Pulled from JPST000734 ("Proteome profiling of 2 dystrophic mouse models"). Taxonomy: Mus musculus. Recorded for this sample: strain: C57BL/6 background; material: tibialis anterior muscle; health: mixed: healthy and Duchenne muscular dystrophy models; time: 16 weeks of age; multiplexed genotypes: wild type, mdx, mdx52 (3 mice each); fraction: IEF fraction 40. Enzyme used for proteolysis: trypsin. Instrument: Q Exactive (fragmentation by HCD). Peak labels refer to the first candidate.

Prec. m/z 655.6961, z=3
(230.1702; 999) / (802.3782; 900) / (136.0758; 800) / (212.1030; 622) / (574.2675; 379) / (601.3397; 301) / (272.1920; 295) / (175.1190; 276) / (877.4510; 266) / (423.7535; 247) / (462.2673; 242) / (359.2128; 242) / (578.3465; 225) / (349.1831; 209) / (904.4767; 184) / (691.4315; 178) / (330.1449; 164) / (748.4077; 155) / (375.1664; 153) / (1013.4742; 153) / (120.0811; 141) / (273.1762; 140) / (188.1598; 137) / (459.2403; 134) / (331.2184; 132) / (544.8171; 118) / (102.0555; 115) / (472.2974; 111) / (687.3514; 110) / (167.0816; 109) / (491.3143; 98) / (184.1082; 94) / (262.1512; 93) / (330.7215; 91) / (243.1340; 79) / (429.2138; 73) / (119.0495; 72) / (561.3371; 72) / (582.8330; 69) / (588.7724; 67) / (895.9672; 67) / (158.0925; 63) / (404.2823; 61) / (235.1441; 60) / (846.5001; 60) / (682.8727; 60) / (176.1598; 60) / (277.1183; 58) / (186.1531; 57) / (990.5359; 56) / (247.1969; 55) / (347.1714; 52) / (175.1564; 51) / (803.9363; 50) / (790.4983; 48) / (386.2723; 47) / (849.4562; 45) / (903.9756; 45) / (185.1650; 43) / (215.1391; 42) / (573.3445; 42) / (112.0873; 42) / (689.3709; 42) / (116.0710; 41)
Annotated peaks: y1 = 175.1190, y3++ = 330.7215, y5 = 846.5001, y5++ = 423.7535, y7++ = 544.8171, y9++ = 682.8727, y11++ = 803.9363, b1 = 359.2128, b2 = 472.2974, b3 = 601.3397, b4 = 748.4077, b5 = 877.4510, b6 = 990.5359, y1-NH3 = 158.0925, a1 = 331.2184, a3 = 573.3445, a5 = 849.4562, imm(E) = 102.0555, imm(R-NH3) = 112.0873, imm(F) = 120.0811, whole tag = 230.1702
Proposed sequence: [TMT6plex]-ELEFELEGEQK[TMT6plex]R, probability 99%
Formula: C81[13C]8H143N19[15N]2O28; Calculated mass: 1964.0621 Da; Intensity explained: 35%; Bonds covered: 9 of 11; Observed mass: 1964.066 Da; Order not shown by the fragments: G8-E9, Q10-K11